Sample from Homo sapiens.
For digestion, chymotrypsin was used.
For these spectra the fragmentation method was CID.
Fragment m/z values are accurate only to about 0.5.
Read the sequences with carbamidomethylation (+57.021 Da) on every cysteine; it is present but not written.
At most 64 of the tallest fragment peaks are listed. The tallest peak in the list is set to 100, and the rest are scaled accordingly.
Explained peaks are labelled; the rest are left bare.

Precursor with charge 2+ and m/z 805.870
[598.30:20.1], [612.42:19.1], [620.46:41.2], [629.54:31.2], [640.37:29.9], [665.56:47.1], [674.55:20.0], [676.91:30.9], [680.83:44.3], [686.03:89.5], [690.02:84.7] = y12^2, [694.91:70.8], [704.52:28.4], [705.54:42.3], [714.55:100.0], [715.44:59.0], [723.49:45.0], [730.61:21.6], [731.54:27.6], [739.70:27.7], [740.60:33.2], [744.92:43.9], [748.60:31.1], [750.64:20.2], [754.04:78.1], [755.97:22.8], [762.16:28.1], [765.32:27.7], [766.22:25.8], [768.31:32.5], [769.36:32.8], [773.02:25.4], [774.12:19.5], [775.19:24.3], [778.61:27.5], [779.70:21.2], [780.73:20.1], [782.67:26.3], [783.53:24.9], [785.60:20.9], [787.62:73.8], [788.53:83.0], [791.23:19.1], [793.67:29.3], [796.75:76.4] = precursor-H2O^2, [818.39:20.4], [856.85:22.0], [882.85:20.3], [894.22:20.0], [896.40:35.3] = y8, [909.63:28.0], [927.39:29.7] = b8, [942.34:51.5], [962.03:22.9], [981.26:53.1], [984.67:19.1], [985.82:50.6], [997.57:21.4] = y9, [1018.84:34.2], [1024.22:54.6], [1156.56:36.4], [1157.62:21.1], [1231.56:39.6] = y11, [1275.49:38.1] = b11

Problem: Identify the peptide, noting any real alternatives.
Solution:
* TMFPHTPDNSFLGF (high, 99%)